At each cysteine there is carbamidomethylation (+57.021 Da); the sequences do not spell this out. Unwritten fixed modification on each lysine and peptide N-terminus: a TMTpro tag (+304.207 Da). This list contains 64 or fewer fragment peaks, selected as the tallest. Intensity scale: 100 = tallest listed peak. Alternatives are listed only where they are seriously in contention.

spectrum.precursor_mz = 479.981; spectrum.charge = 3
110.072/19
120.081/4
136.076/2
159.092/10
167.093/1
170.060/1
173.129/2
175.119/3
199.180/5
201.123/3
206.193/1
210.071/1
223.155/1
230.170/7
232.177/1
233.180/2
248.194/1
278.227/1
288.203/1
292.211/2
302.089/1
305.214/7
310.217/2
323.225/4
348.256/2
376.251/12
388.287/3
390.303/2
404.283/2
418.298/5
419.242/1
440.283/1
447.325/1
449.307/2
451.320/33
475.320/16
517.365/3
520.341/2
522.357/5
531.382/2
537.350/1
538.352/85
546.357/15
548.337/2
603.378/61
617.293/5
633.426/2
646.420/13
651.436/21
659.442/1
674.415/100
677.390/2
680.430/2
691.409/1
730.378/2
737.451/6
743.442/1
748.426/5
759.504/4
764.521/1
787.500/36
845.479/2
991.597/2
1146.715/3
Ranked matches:
1) AVAGALISK - firm
PTMs: only the fixed ones
Calculated mass: 1436.9212 Da
Intensity explained: 76%
Cleavages seen: 8 of 8
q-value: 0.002
Measured neutral mass: 1436.921 Da
Peaks accounted for: {"int IS-CO": 173.129, "int IS": 201.123, "tag ion": 305.214, "a1": 348.256, "b1": 376.251, "a2": 447.325, "y1": 451.320, "b2": 475.320, "y2-H2O": 520.341, "y2": 538.352, "b3": 546.357, "b4": 603.378, "y3-H2O": 633.426, "a5": 646.420, "y3": 651.436, "b5": 674.415, "a6": 759.504, "y4": 764.521, "b6": 787.500}

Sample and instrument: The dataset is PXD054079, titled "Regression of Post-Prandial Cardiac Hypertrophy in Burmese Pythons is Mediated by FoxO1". The sample under study is from Python bivittatus. Experimental condition: material: heart ventricle tissue; mixed: pooled feeding timepoints (TMT multiplex). The peptides result from digestion with trypsin. MS/MS acquired on Q Exactive HF-X. These are deconvoluted peaks, so an ion of higher charge, the precursor included, can appear at its 1+ m/z.